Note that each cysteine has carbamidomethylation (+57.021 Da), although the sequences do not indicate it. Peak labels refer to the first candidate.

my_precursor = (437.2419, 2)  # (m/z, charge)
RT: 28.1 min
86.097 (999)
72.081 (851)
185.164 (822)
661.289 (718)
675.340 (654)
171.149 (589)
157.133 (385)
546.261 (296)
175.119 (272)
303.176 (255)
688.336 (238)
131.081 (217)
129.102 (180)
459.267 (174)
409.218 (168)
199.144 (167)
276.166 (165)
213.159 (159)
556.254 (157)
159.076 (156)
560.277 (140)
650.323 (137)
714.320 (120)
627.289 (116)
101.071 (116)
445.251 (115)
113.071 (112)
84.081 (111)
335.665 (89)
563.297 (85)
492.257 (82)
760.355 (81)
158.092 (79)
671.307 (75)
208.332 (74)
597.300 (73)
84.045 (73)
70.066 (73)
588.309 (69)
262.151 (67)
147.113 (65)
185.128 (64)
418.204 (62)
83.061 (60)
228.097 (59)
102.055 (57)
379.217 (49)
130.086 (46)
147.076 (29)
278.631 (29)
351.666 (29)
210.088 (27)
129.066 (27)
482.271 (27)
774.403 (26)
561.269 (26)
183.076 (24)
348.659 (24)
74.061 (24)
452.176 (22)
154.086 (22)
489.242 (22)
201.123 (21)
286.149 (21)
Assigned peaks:
175.12,y1
303.18,y3
459.27,y5
588.31,y6
675.34,y7
774.40,y8
199.14,b2
158.09,y1-NH3
286.15,y3-NH3
171.15,a2
72.08,Imm-V
84.05,Imm-E-H2O
102.06,Imm-E
Sequences that fit: {"VVSEGVGAR": "firm"}
Modifications: none
Formula: C36H64N12O13
Calculated mass: 872.4716 Da
Error: -2.7 ppm
Backbone bonds with an ion: 6 of 8
Source protein: TIGR03089 family protein (RAM_05105, A0A9R0NRU6)
Residues: 83-91
Species: Amycolatopsis mediterranei
Looks chimeric with: ASSAM(ox)FSR [z=2] - b2 159.08, y2 262.15, y3 409.22, y4 556.25, y5 627.29, y6 714.32

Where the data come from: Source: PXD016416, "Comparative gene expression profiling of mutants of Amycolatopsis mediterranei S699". Source organism: Amycolatopsis mediterranei S699. Sample details: material: cells. The proteins underwent trypsin digestion. The spectra were recorded on Q Exactive.